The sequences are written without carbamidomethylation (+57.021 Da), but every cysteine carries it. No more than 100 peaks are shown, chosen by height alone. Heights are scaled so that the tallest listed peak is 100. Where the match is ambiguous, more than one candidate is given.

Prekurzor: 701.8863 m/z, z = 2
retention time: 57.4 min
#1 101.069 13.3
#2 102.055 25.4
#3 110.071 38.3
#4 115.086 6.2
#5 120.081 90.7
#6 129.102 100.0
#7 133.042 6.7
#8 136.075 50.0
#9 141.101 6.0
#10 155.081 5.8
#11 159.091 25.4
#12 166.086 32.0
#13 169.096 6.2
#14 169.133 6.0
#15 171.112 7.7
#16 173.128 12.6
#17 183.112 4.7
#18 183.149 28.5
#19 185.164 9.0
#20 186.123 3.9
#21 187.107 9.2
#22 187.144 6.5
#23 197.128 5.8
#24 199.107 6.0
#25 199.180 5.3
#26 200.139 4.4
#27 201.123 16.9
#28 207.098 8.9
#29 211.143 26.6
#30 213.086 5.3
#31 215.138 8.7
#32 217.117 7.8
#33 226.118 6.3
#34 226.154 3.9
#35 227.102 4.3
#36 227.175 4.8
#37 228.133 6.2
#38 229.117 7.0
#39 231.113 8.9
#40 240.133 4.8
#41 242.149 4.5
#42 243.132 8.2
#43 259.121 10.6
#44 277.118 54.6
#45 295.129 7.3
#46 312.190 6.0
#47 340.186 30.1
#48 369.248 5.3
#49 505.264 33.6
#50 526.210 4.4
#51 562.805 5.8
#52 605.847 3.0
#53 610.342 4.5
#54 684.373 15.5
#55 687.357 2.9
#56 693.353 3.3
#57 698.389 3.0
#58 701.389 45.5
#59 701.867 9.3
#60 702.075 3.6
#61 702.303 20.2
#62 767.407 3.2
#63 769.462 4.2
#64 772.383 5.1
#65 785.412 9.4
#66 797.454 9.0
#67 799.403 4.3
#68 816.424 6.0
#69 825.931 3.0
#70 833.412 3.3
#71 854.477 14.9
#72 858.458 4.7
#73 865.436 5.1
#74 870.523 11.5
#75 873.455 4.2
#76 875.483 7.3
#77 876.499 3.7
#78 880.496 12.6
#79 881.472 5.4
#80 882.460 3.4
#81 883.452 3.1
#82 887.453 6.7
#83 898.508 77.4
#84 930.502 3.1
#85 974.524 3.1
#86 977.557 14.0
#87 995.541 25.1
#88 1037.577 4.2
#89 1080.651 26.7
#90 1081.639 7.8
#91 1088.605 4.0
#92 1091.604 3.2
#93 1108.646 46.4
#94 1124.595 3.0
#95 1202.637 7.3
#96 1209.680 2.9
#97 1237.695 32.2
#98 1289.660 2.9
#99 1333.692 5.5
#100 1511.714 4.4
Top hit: LSNNVRLTPLEF (secure, 99%)
PTMs: none
Calculated monoisotopic mass: 1401.7616 Da
Error: -2.5 ppm
Share of listed intensity explained: 47%
Backbone bonds with an ion: 10 of 11
Precursor neutral mass: 1401.758 Da
Peak assignments:
166.086 → y1
295.129 → y2
505.264 → y4
875.483 → y7
1088.605 → y9
1202.637 → y10
1289.660 → y11
201.123 → b2
684.373 → b6
797.454 → b7
898.508 → b8
995.541 → b9
1108.646 → b10
1237.695 → b11
277.118 → y2-H2O
858.458 → y7-NH3
183.112 → b2-H2O
880.496 → b8-H2O
881.472 → b8-NH3
977.557 → b9-H2O
1091.604 → b10-NH3
610.342 → b11-H2O 2+
173.128 → a2
769.462 → a7
1080.651 → a10
312.190 → internal-LTP
340.186 → internal-PLE
102.055 → Imm-E
120.081 → Imm-F

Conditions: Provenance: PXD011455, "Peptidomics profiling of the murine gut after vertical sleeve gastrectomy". In terms of species, the sample is from Mus musculus. Experimental condition: extract: 80% acetonitrile supernatant, HLB solid phase extraction, reduced and alkylated peptides. Digestion protocol: none (no protease). Instrument = Q Exactive.